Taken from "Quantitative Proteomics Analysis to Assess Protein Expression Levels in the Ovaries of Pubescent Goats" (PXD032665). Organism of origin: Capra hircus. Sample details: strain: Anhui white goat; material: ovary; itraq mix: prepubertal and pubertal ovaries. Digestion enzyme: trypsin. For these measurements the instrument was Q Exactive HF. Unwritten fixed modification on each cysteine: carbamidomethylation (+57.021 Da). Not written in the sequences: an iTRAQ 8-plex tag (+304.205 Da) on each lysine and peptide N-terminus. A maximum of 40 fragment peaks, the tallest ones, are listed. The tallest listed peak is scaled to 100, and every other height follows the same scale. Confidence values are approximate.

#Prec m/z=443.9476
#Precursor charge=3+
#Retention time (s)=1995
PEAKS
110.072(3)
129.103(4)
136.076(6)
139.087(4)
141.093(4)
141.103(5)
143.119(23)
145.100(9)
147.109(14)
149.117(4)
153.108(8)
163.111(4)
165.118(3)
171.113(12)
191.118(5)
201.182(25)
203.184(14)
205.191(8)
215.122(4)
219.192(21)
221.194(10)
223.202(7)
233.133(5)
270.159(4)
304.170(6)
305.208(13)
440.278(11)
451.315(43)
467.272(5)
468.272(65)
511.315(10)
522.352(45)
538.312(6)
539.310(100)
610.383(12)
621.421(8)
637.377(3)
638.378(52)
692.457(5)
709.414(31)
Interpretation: YAVAVAK
Estimated confidence: very strong
Chemical formula: C48[13C]14H104N14[15N]2O15
Monoisotopic mass: 1328.8277 Da
Precursor mass error: -5.1 ppm
Explained intensity: 70%
Measured neutral mass: 1328.821 Da
Order not fixed by the main ion series: none
Peak annotations:
y1+	451.315
y2+	522.352
y3+	621.421
y4+	692.457
b1+	468.272
b2+	539.310
b3+	638.378
b4+	709.414
a1+	440.278
a2+	511.315
a3+	610.383
internal AV-CO	143.119
internal AV	171.113
immonium Y	136.076
intact tag	305.208